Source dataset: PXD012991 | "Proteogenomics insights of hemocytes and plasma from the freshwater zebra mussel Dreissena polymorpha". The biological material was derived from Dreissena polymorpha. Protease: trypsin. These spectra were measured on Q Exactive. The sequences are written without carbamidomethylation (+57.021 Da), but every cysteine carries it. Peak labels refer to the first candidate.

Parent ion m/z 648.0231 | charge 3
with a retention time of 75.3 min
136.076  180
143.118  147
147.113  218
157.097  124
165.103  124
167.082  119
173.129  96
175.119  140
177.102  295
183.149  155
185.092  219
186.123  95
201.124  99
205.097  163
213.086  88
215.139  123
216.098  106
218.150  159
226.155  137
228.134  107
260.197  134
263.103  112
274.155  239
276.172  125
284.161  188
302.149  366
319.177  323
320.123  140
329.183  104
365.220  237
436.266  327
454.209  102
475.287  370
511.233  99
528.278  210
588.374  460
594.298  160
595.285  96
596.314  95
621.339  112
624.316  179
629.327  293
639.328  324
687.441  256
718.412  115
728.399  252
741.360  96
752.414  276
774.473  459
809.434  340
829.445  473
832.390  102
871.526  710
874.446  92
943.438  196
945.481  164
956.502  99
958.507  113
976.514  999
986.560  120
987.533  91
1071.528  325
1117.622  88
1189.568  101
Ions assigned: 147.113: y_1 | 226.155: b_2 | 228.134: int(GIG) | 260.197: y_2 | 284.161: int(PSV) | 320.123: int(GFD) | 329.183: int(LSQ) | 436.266: y_8^2+ | 454.209: int(PPGAM) | 475.287: y_4 | 511.233: int(PPGAMG) | 588.374: y_5 | 639.328: b_7 | 687.441: y_6 | 752.414: b_8 | 774.473: y_7 | 809.434: b_9 | 871.526: y_8 | 956.502: b_10 | 986.560: y_9 | 1071.528: b_11
Possible peptides:
1. KPPGAMGIGFDPSVLSQLK: 99%
Monoisotopic mass: 1941.0394 Da
Precursor mass error: +4.2 ppm
Intensity explained: 40%
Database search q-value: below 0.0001
Measured neutral mass: 1941.047 Da